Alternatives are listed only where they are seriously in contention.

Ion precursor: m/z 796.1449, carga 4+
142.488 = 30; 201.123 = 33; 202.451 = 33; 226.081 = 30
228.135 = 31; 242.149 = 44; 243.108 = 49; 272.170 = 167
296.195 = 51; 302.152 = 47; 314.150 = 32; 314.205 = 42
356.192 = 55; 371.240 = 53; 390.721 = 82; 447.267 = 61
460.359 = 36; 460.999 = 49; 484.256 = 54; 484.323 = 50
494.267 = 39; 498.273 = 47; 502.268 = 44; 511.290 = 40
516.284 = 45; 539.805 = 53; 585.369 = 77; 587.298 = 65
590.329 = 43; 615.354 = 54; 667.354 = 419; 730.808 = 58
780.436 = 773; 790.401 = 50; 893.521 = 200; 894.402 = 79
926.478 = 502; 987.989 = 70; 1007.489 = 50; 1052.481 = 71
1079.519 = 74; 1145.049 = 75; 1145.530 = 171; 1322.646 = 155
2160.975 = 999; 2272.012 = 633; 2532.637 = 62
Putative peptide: RPGTSPALLQGTAEEDHVDLSLSC[Cysteinyl]TLVPR (85%)
Modified residues: cysteinylation on C24
Monoisotopic mass: 3180.5543 Da
Share of listed intensity explained: 74%
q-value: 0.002
From protein: Cyclin-dependent kinase inhibitor 1 (CDKN1A, P38936)
Neutral mass: 3180.550 Da
Fragment matches:
  201.123 LS internal
  242.149 LQ internal
  272.170 y2
  296.195 LSL-H2O internal
  314.205 LSL internal
  371.240 y3
  390.721 b8++
  447.267 b9++
  484.323 y4
  511.290 b10++
  539.805 b11++
  585.369 y5
  590.329 b12++
  667.354 b7
  780.436 b8
  893.521 b9
  894.402 y7
  987.989 b19++
  1007.489 y8
  1052.481 y18++
  1079.519 b21-NH3++
  1145.049 y20++
  1322.646 y11
  2160.975 y19
  2272.012 y20-NH3

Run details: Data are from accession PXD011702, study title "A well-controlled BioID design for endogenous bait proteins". Sample: Homo sapiens. The study develops a BioID proximity-labelling design for endogenous p53 in which a T2A-BirA* module is knocked into the TP53 locus and a base editor converts T2A cleavage into a p53-BirA* fusion, giving isogenic control and bait populations. Endogenous-design samples are compared with forced overexpression of p53-BirA* and parental controls by label-free quantification after doxorubicin treatment, in biological triplicate. The sample: strain: HCT116; material: cells; treatment: doxorubicin and biotin; dose: doxorubicin 1 µM; biotin 50 µM; time: 24 h; medium: McCoy's 5A with dialyzed FBS; extract: streptavidin enrichment of biotinylated proteins. Digested with trypsin. The mass spectrometer was Q Exactive. The software merged each recognised isotope cluster into one peak at charge 1.